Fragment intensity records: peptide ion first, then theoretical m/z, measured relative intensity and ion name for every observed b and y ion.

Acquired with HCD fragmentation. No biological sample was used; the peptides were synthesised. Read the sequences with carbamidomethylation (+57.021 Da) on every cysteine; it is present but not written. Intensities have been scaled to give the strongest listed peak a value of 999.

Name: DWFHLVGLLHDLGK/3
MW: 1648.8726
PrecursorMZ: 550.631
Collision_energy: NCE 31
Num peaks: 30
147.113 235 y1
204.134 270 y2
285.156 376 y5++
302.114 905 b2
317.218 494 y3
341.698 317 y6++
426.751 223 y8++
432.245 447 y4
449.182 35 b3
476.285 200 y9++
484.753 35 b8++
532.827 317 y10++
569.304 905 y5
586.241 282 b4
601.356 999 y11++
609.825 106 b10++
667.338 435 b11++
674.890 987 y12++
682.388 435 y6
699.325 317 b5
723.880 35 b12++
752.391 188 b13++
795.472 118 y7
798.393 223 b6
852.494 658 y8
855.415 529 b7
951.562 353 y9
968.499 376 b8
1064.646 364 y10
1081.583 176 b9

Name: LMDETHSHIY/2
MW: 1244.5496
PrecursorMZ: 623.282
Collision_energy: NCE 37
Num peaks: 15
182.081 809 y1
245.132 619 b2
295.165 490 y2
360.159 549 b3
432.224 919 y3
476.203 250 b8++
519.256 689 y4
656.315 450 y5
727.308 280 b6
757.363 400 y6
814.340 440 b7
886.405 200 y7
951.399 689 b8
1001.432 999 y8
1132.473 390 y9

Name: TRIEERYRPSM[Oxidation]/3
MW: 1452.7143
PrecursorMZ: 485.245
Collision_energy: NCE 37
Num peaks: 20
166.053 141 y1
250.645 33 b4++
253.085 54 y2
258.156 293 b2
350.138 65 y3
371.240 141 b3
393.217 271 b6++
413.205 54 y6++
474.749 87 b7++
477.727 282 y7++
500.283 999 b4
506.239 33 y4
542.248 43 y8++
552.799 65 b8++
598.790 174 y9++
601.325 152 b9++
629.325 228 b5
644.841 185 b10++
669.302 98 y5
948.490 33 b7

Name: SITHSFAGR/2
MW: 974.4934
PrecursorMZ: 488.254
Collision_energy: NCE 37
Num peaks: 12
175.119 140 y1
201.123 210 b2
232.140 50 y2
302.171 10 b3
303.178 60 y3
337.672 330 y6++
388.196 150 y7++
450.246 250 y4
526.262 20 b5
537.278 999 y5
674.337 340 y6
775.385 460 y7

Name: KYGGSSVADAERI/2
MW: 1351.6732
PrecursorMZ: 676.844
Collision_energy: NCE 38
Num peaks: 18
288.203 143 y2
292.166 107 b2
349.187 48 b3
417.246 24 y3
488.283 595 y4
580.273 24 b6
603.310 83 y5
611.297 36 b12++
674.347 178 y6
679.341 36 b7
750.378 12 b8
773.415 83 y7
860.447 143 y8
865.405 59 b9
947.479 83 y9
1004.501 155 y10
1061.522 999 y11
1224.585 678 y12

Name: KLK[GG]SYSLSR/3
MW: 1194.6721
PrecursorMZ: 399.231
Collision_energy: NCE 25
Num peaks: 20
175.119 40 y1
188.121 20 y3++
231.637 60 y4++
242.186 30 b2
242.666 20 b3++
262.151 290 y2
286.182 10 b4++
313.169 30 y5++
367.713 20 b5++
375.235 380 y3
411.229 30 b6++
462.267 999 y4
477.754 30 y7++
484.324 80 b3
534.296 10 y8++
571.356 100 b4
625.330 120 y5
712.362 80 y6
734.420 60 b5
821.452 30 b6

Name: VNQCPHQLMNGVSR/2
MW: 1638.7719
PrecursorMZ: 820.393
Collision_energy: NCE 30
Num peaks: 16
175.119 158 y1
342.177 210 b3
502.208 53 b4
521.267 210 y9++
532.284 105 y5
569.793 263 y10++
649.808 158 y11++
663.324 210 y6
713.838 105 y12++
736.320 53 b6
770.859 263 y13++
904.467 263 y8
1108.503 53 b9
1138.579 999 y10
1298.609 105 y11
1378.635 53 b12

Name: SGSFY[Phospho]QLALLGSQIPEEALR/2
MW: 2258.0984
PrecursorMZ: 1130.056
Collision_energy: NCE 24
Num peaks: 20
175.119 50 y1
359.240 30 y3
622.191 30 b5
714.378 799 y6
750.249 60 b6
827.462 180 y7
863.333 150 b7
934.371 220 b8
955.521 70 y8
1042.553 140 y9
1047.455 300 b9
1099.574 999 y10
1160.539 340 b10
1212.658 490 y11
1217.560 50 b11
1325.742 260 y12
1396.779 220 y13
1432.651 70 b13
1509.864 50 y14
1545.735 190 b14

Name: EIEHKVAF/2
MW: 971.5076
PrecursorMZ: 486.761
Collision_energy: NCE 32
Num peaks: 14
166.086 999 y1
237.123 440 y2
243.134 150 b2
301.176 180 y5++
365.698 100 y6++
404.222 120 b7++
422.240 170 y7++
464.287 350 y4
509.235 70 b4
601.346 350 y5
637.330 160 b5
730.388 280 y6
736.399 180 b6
807.436 140 b7